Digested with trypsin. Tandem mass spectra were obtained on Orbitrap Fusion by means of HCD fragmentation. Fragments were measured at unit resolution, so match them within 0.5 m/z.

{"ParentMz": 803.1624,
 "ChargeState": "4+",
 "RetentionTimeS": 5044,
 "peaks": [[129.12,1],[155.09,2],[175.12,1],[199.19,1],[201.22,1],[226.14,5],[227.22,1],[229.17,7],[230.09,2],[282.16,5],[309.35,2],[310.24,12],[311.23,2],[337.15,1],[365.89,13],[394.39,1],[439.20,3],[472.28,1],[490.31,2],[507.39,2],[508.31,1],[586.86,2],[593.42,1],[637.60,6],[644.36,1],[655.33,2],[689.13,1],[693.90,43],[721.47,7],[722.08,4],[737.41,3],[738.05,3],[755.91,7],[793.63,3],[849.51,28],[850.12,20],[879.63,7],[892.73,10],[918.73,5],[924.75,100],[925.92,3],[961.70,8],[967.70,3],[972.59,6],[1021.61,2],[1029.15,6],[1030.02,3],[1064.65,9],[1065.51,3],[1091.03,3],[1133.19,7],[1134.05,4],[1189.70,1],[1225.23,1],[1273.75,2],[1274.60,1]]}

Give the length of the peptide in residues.
It has 31 residues.

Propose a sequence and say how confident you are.
[Gln->pyro-Glu]-QVVEPGAPALHAIADHFGANMIAADGTLQRR
Est. probability: 0.99

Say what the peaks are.
mz,ion
282.16,a3
310.24,b3
365.89,y6^2
439.20,b4
586.86,y16^3
737.41,y14^2
755.91,y21^3
793.63,y22^3
849.51,y24^3
879.63,y16^2
924.75,y27^3
967.70,y28^3
972.59,y18^2
1029.15,y19^2
1064.65,y20^2 or b11-H2O
1133.19,y21^2
1273.75,y24^2

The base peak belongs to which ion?
The peak at m/z 924.75 is the ion y27^3, which here means the last 27 residues (PGAPALHAIADHFGANMIAADGTLQRR), charge 3+.

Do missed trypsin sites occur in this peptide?
1 missed, following R30.

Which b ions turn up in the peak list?
b3 and b4.